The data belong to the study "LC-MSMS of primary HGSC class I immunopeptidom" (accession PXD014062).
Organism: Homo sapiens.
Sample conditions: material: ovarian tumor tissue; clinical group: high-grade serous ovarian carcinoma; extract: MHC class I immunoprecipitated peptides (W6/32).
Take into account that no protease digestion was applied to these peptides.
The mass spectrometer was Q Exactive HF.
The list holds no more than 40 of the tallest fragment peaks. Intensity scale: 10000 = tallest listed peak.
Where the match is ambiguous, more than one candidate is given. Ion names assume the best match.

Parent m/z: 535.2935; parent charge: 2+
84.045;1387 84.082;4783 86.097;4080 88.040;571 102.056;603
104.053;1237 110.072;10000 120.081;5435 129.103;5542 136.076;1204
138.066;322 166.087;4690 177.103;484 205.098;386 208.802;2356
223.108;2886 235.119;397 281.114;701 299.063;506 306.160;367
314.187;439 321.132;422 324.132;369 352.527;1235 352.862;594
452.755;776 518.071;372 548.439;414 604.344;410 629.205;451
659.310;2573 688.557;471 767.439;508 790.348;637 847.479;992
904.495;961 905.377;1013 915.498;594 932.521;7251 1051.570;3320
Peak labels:
110.07 → immonium H
932.52 → y8
120.08 → immonium F
166.09 → y1
86.10 → immonium L/I
223.11 → y2
84.05 → immonium E-H2O
847.48 → b7
904.50 → b8
452.76 → b8++
102.06 → immonium E
915.50 → y8-NH3
235.12 → b2
205.10 → y2-H2O
Hits:
- HPRIITEGF | very strong
Modified residues: none; Chemical formula: C49H76N14O13; Error: +0.8 ppm; Matched intensity: 56%; Source protein: T-complex protein 1 subunit zeta (CCT6A, P40227); Observed mass: 1068.572 Da; Stretches of unproven order: R3-E7